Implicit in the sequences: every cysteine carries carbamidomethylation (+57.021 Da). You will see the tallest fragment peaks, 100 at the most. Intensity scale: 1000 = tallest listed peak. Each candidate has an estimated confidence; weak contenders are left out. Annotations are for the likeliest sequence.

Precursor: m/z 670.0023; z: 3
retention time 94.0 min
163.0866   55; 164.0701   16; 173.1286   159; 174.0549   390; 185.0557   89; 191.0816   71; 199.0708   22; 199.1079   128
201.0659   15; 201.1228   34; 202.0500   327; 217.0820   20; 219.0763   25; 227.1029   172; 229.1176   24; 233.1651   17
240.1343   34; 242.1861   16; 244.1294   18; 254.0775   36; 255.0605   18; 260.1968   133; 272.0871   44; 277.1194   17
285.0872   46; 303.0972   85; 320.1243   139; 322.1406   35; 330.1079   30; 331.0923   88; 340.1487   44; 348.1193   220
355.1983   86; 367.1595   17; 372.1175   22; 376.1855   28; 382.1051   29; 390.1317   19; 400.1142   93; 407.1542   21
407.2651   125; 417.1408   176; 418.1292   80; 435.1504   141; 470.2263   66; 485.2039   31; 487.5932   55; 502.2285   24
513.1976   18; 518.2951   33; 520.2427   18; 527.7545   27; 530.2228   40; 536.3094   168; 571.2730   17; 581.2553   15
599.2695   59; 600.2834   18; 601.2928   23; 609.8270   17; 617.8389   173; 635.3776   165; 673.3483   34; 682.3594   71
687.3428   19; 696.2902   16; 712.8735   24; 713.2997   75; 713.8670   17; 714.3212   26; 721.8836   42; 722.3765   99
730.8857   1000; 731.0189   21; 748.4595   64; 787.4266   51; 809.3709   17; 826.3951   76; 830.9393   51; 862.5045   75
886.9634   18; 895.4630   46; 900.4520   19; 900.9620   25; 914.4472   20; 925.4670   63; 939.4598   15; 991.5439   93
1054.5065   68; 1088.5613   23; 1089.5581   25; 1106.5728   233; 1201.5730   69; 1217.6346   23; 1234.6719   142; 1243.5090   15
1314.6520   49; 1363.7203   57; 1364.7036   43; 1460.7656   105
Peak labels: 260.1968 y2 +LK, 407.2651 y3 +F, 536.3094 y4 +E, 635.3776 y5 +V, 748.4595 y6 +L, 862.5045 y7 +N, 991.5439 y8 +E, 1106.5728 y9 +D, 1234.6719 y10 +K, 617.8389 y10^2, 1363.7203 y11 +E, 682.3594 y11^2, 1460.7656 y12 +P, 730.8857 y12^2, 787.4266 y13^2 +I, 830.9393 y14^2 +S, 895.4630 y15^2 +E, 348.1193 b2 +W[Dioxidation]E, 435.1504 b3 +S, 242.1861 y2-H2O, 518.2951 y4-H2O, 1088.5613 y9-H2O, 1217.6346 y10-NH3, 673.3483 y11-H2O^2, 721.8836 y12-H2O^2, 722.3765 y12-NH3^2, 330.1079 b2-H2O, 417.1408 b3-H2O, 530.2228 b4-H2O, 1243.5090 b10-NH3, 191.0816 a1, 320.1243 a2, 407.1542 a3, 173.1286 int SI-CO, 199.0708 int ES-H2O, 199.1079 int PE-CO, 201.1228 int SI, 217.0820 int ES, 227.1029 int PE, 229.1176 int VE, 244.1294 int KD, 277.1194 int EF, 355.1983 int PEK, 376.1855 int VEF, 470.2263 int PEKD, 599.2695 int PEKDE, 1089.5581 y9-H2O isotope
ID: W[Dioxidation]ESIPEKDENLVEFLK (confidence 90%)
Modified residues: dioxidation on W1
Formula: C91H138N20O31
Monoisotopic mass: 2006.9837 Da
Intensity explained: 65%
Backbone bonds with an ion: 14 of 15
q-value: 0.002
Protein: SAHS8 (RvY_02430-1, A0A1D1UJQ1)
Organism: Ramazzottius varieornatus
Observed mass: 2006.985 Da
Order not fixed by the main ion series: L15-K16

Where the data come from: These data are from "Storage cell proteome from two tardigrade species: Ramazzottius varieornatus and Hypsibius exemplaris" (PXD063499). Species listed for the study: Ramazzottius varieornatus and Hypsibius exemplaris. Two tardigrade species with different desiccation tolerance were compared by proteomics of their isolated storage cells, aiming to identify protein differences that could explain the tolerance disparity. Storage cells were isolated from starved adult animals of each species. Sample details: material: storage cells; treatment: starved 48 h. Digestion was done with trypsin. Spectra from Orbitrap Exploris 480, fragmentation method HCD.